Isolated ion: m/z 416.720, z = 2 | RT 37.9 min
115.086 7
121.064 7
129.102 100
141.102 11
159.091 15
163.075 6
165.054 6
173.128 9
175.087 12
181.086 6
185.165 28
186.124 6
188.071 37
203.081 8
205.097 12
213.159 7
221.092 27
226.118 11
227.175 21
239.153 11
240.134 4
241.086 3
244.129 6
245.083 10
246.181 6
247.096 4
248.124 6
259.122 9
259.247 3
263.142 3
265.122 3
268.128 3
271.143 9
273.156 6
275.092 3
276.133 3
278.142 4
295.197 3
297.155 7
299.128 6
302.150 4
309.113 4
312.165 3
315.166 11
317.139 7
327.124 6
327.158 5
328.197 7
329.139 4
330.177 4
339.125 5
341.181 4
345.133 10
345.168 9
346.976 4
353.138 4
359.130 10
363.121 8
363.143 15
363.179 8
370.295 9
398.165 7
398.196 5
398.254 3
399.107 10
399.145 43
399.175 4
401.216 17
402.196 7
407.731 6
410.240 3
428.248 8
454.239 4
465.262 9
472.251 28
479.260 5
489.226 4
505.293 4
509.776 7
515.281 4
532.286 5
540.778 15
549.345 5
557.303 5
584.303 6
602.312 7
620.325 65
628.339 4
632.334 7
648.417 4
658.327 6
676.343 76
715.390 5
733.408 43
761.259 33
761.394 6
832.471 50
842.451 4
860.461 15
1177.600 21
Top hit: GVSGKGAAW
Certainty: 98%
Other possibilities: none
Modified residues: none
Monoisotopic mass: 831.4239 Da
Intensity explained: 23%
Cleavages seen: 5 of 8
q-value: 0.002
From protein: Ankyrin repeat domain-containing protein 50 (ANKRD50, Q9ULJ7)
Protein positions: 63-71
Taxon: Homo sapiens
Neutral mass: 831.425 Da
Fragment ions:
129.102  a2+
159.091  imm. W
205.097  y1+
226.118  b3-H2O+
244.129  b3+
273.156  int SGK
276.133  y2+
328.197  int KGAA
330.177  int SGKG
532.286  y5+
557.303  b7+
628.339  b8+
658.327  y7-H2O+
676.343  y7+

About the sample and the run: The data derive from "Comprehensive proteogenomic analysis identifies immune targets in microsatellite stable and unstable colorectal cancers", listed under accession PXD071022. The biological material was derived from Homo sapiens. The peptides were not produced by a protease digestion step. Mass spectrometer: Orbitrap Ascend.